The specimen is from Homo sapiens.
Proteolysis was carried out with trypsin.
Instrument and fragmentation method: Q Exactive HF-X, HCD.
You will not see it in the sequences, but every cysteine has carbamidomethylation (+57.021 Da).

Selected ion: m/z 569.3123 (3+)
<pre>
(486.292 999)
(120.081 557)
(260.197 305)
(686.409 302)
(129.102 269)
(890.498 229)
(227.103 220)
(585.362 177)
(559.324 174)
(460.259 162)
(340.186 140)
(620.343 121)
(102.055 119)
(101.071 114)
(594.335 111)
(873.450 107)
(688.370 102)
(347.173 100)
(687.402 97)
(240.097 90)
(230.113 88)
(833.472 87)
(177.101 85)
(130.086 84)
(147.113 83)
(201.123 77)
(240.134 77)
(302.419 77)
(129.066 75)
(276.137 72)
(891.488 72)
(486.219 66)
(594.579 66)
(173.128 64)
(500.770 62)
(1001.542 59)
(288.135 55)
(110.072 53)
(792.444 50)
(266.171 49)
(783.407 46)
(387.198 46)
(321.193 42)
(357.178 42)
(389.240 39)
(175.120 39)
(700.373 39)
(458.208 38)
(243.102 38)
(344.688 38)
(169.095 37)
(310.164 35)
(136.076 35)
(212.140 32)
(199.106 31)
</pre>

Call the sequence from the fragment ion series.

Precursor record: m/z 569.3123 | charge 3+ | neutral mass 1704.915 Da.

y ladder, read from the C-terminal end, beginning with water plus a proton (19.018):
y1 147.113: +128.095 = K
y2 260.197: +113.084 = L/I
y3 389.240: +129.043 = E
y4 486.292: +97.052 = P
y5 585.362: +99.070 = V
y6 686.409: +101.047 = T
y7 833.472: +147.063 = F
y8 890.498: +57.026 = G
Delta mass, final y ion to intact peptide (MH+): 815.42 = a gap, not read here

b ladder, starting at 1.007 for a proton, read from the N-terminus:
b2 276.137: +275.130 = possibly F + Q, or K + M(+15.99) (order not shown)
b3 347.173: +71.036 = A
b4 460.259: +113.086 = L/I
b5 559.324: +99.065 = V
b6 688.370: +129.046 = E
b8 873.450: +185.080 = possibly A + N, or G + Q (order not shown)

The complement of y 890.498 lies 128.06 from b 688.370: Q

Sequence with mass gaps: <275.130>ALVEQGFTVPELK. Read L as L or I.

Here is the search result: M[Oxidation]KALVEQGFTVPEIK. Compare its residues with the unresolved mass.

275.130: M[Oxidation]K, 275.130 by calculation
The whole peptide comes to 1704.912 Da, against 1704.915 measured.

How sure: 99%
Fragment ions: 101.071 immonium Q, 102.055 immonium E, 120.081 immonium F, 129.102 y1-H2O, 130.086 y1-NH3, 147.113 y1, 173.128 int TV-CO, 199.106 int PE-CO, 201.123 int TV, 212.140 b2-CH4SO, 227.103 int PE, 260.197 y2, 276.137 b2, 340.186 int PEI, 344.688 b6^2, 347.173 b3, 357.178 int VEQ, 389.240 y3, 460.259 b4, 486.292 y4, 559.324 b5, 585.362 y5, 686.409 y6, 688.370 b6, 833.472 y7, 873.450 b8, 890.498 y8